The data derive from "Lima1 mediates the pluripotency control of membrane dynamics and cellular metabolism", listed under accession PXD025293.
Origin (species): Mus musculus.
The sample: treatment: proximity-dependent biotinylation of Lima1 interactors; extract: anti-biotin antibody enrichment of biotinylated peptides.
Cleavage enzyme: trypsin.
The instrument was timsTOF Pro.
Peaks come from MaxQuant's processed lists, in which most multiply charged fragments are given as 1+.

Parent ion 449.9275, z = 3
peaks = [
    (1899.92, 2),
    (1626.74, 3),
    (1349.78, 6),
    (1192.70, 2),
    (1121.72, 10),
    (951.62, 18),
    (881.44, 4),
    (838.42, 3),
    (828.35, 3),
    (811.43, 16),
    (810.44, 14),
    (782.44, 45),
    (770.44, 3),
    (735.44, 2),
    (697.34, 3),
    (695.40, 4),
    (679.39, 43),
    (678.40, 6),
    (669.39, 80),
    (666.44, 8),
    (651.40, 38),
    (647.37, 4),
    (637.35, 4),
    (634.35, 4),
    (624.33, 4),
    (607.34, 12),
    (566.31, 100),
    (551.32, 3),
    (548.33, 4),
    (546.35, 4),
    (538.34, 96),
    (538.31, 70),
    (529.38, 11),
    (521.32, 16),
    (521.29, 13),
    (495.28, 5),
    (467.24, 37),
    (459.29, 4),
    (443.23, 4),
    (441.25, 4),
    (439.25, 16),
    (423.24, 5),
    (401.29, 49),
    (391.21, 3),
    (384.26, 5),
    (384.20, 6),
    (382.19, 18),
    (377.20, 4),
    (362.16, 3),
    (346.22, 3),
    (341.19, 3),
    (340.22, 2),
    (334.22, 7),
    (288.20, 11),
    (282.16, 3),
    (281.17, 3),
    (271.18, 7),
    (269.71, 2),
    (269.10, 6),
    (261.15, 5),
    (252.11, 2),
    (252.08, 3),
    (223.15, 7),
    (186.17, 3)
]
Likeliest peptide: RFYVIMHILR
Confidence: 0.99
Other contenders: none close
Calculated mass: 1346.7645 Da | Precursor error: -2.9 ppm | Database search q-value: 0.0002 | Taxon: Mus musculus
Peak labels:
- 269.10: internal-MH
- 271.18: y2-NH3
- 288.20: y2
- 382.19: internal-IMH
- 384.26: y3-NH3
- 401.29: y3
- 439.25: a3
- 467.24: b3
- 495.28: internal-IMHI
- 521.32: y4-NH3
- 538.31: a4
- 538.34: y4
- 566.31: b4
- 651.40: a5
- 669.39: y5
- 679.39: b5
- 782.44: a6
- 810.44: b6